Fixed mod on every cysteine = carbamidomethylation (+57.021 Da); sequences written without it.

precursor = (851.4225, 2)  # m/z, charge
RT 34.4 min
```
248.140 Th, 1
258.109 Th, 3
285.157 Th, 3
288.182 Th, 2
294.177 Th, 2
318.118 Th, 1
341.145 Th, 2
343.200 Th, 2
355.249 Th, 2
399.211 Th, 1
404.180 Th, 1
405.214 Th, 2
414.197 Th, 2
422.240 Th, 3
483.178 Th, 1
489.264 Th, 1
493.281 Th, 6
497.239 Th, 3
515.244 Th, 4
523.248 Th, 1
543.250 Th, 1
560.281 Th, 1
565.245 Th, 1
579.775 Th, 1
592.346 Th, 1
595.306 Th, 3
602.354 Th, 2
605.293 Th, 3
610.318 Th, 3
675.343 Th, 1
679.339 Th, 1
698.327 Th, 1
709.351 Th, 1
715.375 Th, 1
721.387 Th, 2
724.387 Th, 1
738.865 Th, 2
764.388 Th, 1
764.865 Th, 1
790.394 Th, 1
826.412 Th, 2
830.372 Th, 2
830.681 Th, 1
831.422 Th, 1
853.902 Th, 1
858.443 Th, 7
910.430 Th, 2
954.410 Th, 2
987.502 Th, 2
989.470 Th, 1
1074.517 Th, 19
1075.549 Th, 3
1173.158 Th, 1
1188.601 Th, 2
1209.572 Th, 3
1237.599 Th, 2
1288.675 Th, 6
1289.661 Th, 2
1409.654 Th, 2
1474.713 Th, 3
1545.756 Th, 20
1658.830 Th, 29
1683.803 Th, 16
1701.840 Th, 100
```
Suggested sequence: [Carbamyl]-LAGETLSEHEVAQFK
Reliability: 90%
Modified residues: carbamylation on the N-terminus
Mass error: -3.8 ppm
Backbone bonds with an ion: 13 of 14
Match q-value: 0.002
Protein match: Uronate isomerase (uxaC, Q8XAI7)
Position in protein: 262-276
Stretches of unproven order: F14-K15
Peak annotations:
294.177,y2
422.240,y3
493.281,y4
592.346,y5
721.387,y6
858.443,y7
987.502,y8
1074.517,y9
1288.675,y11
709.351,y12++
1474.713,y13
1545.756,y14
285.157,b3
414.197,b4
515.244,b5
715.375,b7
1209.572,b11
605.293,b11++
405.214,y3-NH3
764.388,y14-H2O++
764.865,y14-NH3++
497.239,b5-H2O
610.318,b6-H2O
1701.840,parent
258.109,internal AGE

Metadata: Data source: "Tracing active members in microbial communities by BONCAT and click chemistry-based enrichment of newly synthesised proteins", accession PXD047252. Species listed for the study: Saccharomyces cerevisiae and Escherichia coli str. K-12 substr. W3110. Experimental condition: extract: newly synthesised protein eluate (amino acid-blocked streptavidin beads). Peptides were produced with trypsin as the protease. MS instrument: Bruker Daltonics timsTOF series.